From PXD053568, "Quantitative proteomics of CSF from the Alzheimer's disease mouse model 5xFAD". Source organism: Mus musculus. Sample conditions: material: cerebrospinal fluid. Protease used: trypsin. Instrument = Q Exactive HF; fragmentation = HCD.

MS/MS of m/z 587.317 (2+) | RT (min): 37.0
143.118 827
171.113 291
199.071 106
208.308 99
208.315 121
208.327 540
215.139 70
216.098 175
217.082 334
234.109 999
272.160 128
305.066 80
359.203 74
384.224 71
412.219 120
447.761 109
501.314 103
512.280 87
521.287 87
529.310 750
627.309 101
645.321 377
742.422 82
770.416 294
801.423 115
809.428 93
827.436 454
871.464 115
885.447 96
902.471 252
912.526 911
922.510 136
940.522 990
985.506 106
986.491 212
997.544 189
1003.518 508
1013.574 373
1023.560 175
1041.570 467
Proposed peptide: GLTTRPGSGLTN
Reliability: very strong, 99%
Modifications: none
Elemental formula: C48H84N16O18
Calculated monoisotopic mass: 1172.6149 Da
Explained intensity: 87%
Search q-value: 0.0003
Protein: Amyloid-beta precursor protein (App, P12023)
Position in protein: 649-660
Species: Mus musculus
Measured neutral mass: 1172.619 Da
Stretches of unproven order: G1-L2, P6-S8
Peaks accounted for:
m/z 143.118: a2
m/z 171.113: b2
m/z 215.139: int LT
m/z 216.098: y2-H2O
m/z 217.082: y2-NH3
m/z 234.109: y2
m/z 272.160: b3
m/z 359.203: int TTR
m/z 412.219: int PGSGL
m/z 501.314: a5
m/z 512.280: b5-NH3
m/z 521.287: b11²⁺
m/z 529.310: b5
m/z 627.309: y7-H2O
m/z 645.321: y7
m/z 742.422: a8
m/z 770.416: b8
m/z 801.423: y8
m/z 809.428: b9-H2O
m/z 827.436: b9
m/z 885.447: y9-NH3
m/z 902.471: y9
m/z 912.526: a10
m/z 922.510: b10-H2O
m/z 940.522: b10
m/z 985.506: y10-H2O
m/z 986.491: y10-NH3
m/z 1003.518: y10
m/z 1013.574: a11
m/z 1023.560: b11-H2O
m/z 1041.570: b11